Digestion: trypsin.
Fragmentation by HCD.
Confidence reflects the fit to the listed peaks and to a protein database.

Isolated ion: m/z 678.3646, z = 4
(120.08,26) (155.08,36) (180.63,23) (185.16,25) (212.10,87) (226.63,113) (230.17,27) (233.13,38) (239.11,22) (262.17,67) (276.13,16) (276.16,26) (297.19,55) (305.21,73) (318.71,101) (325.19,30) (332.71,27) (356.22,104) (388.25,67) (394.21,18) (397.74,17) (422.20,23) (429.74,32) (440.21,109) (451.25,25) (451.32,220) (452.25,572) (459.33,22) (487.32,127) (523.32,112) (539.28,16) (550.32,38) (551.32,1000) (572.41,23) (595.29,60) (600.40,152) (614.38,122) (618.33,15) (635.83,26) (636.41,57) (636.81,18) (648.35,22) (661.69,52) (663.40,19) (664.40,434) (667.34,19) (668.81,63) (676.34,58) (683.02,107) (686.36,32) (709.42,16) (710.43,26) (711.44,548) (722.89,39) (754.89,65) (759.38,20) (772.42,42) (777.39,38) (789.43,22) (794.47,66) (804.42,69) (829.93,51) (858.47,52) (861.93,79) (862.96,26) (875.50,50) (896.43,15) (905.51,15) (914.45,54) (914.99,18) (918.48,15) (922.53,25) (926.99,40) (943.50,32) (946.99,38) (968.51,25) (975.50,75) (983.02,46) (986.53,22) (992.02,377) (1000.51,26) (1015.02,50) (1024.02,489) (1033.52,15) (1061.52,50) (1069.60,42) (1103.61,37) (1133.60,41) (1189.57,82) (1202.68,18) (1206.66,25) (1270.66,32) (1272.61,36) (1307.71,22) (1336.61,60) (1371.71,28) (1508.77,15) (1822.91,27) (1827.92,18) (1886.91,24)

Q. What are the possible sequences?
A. [TMTpro]-M[Oxidation]VIPGGIDVHTHFQM[Oxidation]PYK[TMTpro]
Conf.: 0.99

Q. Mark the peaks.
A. 551.32 -> b2 | 452.25 -> b1 | 711.44 -> y3 | 1024.02 -> y15 2+ | 664.40 -> b3 | 992.02 -> y15-CH4SO 2+ | 451.32 -> y1 | 600.40 -> b3-CH4SO | 487.32 -> b2-CH4SO | 614.38 -> y2 | 523.32 -> a2 | 440.21 -> internal PGGID | 683.02 -> y15 3+ | 356.22 -> y3 2+ | 212.10 -> internal PGG | 861.93 -> y11 2+ | 975.50 -> y14 2+ | 305.21 -> tag ion | 804.42 -> y10 2+ | 794.47 -> y4-CH4SO | 754.89 -> y9 2+ | 636.41 -> a3 | 858.47 -> y4 | 829.93 -> y11-CH4SO 2+ | 1015.02 -> y15-H2O 2+ | 875.50 -> b6 | 1069.60 -> y6-CH4SO | 772.42 -> y10-CH4SO 2+ | 1133.60 -> y6 | 926.99 -> b14 2+ | 722.89 -> y9-CH4SO 2+ | 946.99 -> y13 2+ | 1103.61 -> b8 | 155.08 -> internal PG | 686.36 -> y8 2+ | 429.74 -> y4 2+ | 943.50 -> y14-CH4SO 2+ | 1270.66 -> y7 | 325.19 -> internal IPGG | 1371.71 -> y8 | 120.08 -> immonium F | 862.96 -> b13 2+ | 635.83 -> y7 2+ | 1000.51 -> b15 2+ | 1206.66 -> y7-CH4SO | 922.53 -> y5-CH4SO | 1307.71 -> y8-CH4SO | 986.53 -> y5 | 239.11 -> internal HT | 789.43 -> b12 2+ | 667.34 -> b15 3+ | 1202.68 -> b9 | 914.99 -> y13-CH4SO 2+ | 397.74 -> y4-CH4SO 2+ | 539.28 -> internal PGGIDV | 276.13 -> internal FQ | 1508.77 -> y9 | 618.33 -> b14 3+ | 918.48 -> y12 2+

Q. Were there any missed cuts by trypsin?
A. None.

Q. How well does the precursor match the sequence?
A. From the calculated m/z, 678.3640, an error of +0.9 ppm follows.

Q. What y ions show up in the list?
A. y1, y2, y3, y4, y5, y6, y7, y8, y9, y10, y11, y12, y13, y14 and y15.

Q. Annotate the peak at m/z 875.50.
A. mz=875.50; ion=b6; description=the first 6 residues (MVIPGG), charge 1+